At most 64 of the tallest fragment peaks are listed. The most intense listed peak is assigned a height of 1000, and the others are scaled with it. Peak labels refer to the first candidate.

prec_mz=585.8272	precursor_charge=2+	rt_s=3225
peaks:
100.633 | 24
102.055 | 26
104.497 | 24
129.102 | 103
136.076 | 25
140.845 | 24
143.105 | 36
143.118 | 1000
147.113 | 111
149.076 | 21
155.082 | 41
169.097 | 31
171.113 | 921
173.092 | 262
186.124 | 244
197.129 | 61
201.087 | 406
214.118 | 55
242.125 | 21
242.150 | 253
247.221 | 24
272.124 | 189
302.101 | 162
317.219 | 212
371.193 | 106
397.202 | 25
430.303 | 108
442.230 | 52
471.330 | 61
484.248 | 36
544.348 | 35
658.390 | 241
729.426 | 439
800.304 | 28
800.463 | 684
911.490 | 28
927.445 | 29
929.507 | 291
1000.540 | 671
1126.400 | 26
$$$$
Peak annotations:
y(1): 147.113
y(3): 317.219
y(4): 430.303
y(5): 544.348
y(6): 658.390
y(7): 729.426
y(8): 800.463
y(9): 929.507
y(10): 1000.540
b(2): 171.113
b(3): 242.150
b(4): 371.193
b(5): 442.230
y(1)-H2O: 129.102
y(9)-H2O: 911.490
a(2): 143.118
int. AE-CO: 173.092
int. AE: 201.087
int. AEA: 272.124
immonium E: 102.055
Best match: AVAEAANNLGIK (confidence 0.99)
Modifications: none
Molecular formula: C50H87N15O17
Matched intensity: 86%
Backbone bonds with an ion: 9 of 11
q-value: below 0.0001
Precursor neutral mass: 1169.640 Da

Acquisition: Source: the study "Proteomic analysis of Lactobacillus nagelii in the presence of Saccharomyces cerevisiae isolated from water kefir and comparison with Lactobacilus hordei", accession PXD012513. Recorded for this sample: organism: Liquorilactobacillus hordei; strain: TMW 1.1822; material: whole culture cells; treatment: none (single culture); time: 10 hour; medium: water kefir medium. The digesting enzyme was trypsin. Instrument = Q Exactive HF; fragmentation = HCD.